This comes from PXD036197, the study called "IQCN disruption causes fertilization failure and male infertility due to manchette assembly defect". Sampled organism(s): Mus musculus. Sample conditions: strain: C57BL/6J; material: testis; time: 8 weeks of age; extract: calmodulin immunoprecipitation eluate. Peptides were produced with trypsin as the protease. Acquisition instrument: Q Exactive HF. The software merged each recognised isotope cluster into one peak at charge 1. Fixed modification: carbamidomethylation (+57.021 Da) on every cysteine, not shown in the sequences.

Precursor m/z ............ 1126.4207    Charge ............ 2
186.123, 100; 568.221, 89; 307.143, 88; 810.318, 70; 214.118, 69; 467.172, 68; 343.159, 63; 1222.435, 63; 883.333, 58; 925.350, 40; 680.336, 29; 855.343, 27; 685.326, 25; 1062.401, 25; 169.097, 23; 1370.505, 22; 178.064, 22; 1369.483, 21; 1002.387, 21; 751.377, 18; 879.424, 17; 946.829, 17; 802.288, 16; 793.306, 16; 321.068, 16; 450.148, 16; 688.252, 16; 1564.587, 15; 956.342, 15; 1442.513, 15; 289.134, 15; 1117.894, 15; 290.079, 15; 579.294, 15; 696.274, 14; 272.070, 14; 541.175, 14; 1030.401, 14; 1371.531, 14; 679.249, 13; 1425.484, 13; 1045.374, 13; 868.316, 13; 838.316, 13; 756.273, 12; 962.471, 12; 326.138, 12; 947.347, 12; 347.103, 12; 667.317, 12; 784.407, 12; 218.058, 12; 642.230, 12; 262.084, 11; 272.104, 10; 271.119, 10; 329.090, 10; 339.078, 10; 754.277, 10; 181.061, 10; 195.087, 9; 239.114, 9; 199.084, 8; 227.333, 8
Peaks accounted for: [(307.143, "y2 +CK"), (467.172, "y3 +C"), (568.221, "y4 +T"), (696.274, "y5 +Q"), (810.318, "y6 +N"), (925.350, "y7 +D"), (1062.401, "y8 +H"), (1222.435, "y9 +C"), (1369.483, "y10 +F"), (214.118, "b2 +NV"), (343.159, "b3 +E"), (883.333, "b8"), (1030.401, "b9 +F"), (1442.513, "b12 +CHD"), (289.134, "y2-H2O"), (450.148, "y3-NH3"), (679.249, "y5-NH3"), (793.306, "y6-NH3"), (1045.374, "y8-NH3"), (946.829, "y15-NH3 2+"), (326.138, "b3-NH3"), (1425.484, "b12-NH3"), (186.123, "a2"), (855.343, "a8"), (1117.894, "precursor-NH3 2+"), (195.087, "internal GH"), (218.058, "internal CG"), (262.084, "internal TC"), (272.070, "internal EC-H2O"), (290.079, "internal EC"), (321.068, "internal CC"), (329.090, "internal ECG-H2O"), (347.103, "internal ECG")]
Candidates:
* NVECGEGHFCHDNQTCCK, almost certain
PTMs: only the fixed ones
Cleavages seen: 11 of 17
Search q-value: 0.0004
Taxon: Mus musculus
Termini: one end was not made by the enzyme
Stretches of unproven order: N1-V2, C4-H8, C17-K18